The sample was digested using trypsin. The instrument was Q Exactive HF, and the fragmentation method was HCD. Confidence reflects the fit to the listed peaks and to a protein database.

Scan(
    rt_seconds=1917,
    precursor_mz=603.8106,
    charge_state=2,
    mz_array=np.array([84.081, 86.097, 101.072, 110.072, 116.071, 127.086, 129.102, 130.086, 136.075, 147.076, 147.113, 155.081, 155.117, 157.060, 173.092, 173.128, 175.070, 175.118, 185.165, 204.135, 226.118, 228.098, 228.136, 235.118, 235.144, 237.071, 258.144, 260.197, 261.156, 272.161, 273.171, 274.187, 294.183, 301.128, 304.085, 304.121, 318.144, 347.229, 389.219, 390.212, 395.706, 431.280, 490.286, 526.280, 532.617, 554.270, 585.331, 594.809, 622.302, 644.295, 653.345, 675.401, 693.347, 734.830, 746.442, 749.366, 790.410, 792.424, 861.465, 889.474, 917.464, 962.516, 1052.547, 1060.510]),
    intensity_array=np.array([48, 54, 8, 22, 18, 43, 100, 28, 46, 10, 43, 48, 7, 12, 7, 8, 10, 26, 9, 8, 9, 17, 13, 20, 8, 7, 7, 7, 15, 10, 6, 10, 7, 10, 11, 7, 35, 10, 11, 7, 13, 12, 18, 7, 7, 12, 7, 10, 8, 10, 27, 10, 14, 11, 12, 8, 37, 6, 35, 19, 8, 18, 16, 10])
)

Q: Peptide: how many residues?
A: 10 residues in total.

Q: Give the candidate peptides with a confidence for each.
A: GPYVHYSLE[Methyl]K, 90%

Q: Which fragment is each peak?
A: imm K-NH3 (84.081) | imm L/I (86.097) | imm H (110.072) | a2 (127.086) | y1-H2O (129.102) | y1-NH3 (130.086) | imm Y (136.075) | y1 (147.113) | b2 (155.081) | y2-H2O (272.161) | int(HY) (301.128) | b3 (318.144) | y6++ (395.706) | y4 (490.286) | a5 (526.280) | b5 (554.270) | prec-H2O++ (594.809) | y5 (653.345) | y6 (790.410) | y7 (889.474) | b8 (917.464) | y8 (1052.547) | b9 (1060.510)

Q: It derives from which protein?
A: Small ribosomal subunit protein uS19 (rpsS, A0A1H4N9Y8, Maribacter dokdonensis), residues 8 to 17 (shared; other genes: 1).